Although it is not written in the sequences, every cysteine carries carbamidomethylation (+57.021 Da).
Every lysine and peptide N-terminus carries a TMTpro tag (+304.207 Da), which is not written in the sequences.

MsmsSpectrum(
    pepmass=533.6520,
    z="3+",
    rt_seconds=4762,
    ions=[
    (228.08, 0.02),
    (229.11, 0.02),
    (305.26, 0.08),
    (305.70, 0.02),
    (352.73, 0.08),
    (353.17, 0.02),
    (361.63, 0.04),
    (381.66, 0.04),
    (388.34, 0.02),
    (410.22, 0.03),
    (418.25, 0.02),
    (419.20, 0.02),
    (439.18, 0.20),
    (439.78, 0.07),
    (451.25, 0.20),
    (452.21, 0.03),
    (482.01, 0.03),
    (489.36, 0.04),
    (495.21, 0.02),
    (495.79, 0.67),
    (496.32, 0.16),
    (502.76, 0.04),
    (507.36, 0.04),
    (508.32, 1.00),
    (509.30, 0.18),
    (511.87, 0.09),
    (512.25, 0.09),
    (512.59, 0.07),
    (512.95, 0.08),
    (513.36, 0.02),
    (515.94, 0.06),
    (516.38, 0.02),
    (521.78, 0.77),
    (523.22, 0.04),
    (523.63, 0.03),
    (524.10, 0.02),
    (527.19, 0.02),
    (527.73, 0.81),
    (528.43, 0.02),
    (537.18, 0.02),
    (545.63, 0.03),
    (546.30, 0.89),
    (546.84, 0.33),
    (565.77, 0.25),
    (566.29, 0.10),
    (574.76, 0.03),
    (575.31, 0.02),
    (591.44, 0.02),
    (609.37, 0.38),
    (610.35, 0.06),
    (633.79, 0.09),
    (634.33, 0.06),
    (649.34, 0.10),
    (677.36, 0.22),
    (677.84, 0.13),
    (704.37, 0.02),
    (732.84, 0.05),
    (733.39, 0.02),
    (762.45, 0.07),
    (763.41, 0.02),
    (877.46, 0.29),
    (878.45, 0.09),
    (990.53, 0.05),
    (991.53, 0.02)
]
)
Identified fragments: y1 = 451.25, y2 = 508.32, y3 = 609.37, y3^2+ = 305.26, y4^2+ = 361.63, b1 = 418.25, b2 = 489.36, b3 = 649.34, b4 = 762.45, b4^2+ = 381.66, b5 = 877.46, b5^2+ = 439.18, b6 = 990.53, b6^2+ = 495.79, b7^2+ = 546.30, b8^2+ = 574.76, y4-18^2+ = 352.73, b8-18^2+ = 565.77, precursor-18^3+ = 527.73, y1 M+1 = 452.21, y2 M+1 = 509.30, y3 M+1 = 610.35, b4 M+1 = 763.41, b5 M+1 = 878.45, b6 M+1 = 991.53
Putative IDs:
  LACLDLTGK, secure
Mods: only the fixed ones | Calculated monoisotopic mass: 1597.9359 Da | Intensity explained: 65% | Species: Streptomyces formicae | Precursor neutral mass: 1597.934 Da | Order not fixed by the main ion series: none

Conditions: Sample organism: Streptomyces formicae. Sample details: material: whole-cell biomass; medium: SFM agar; time: 5 days growth. The protein sample was treated with trypsin for digestion. Spectra were recorded on Orbitrap Eclipse using CID fragmentation. Expect fragment mass errors of up to 0.5 m/z.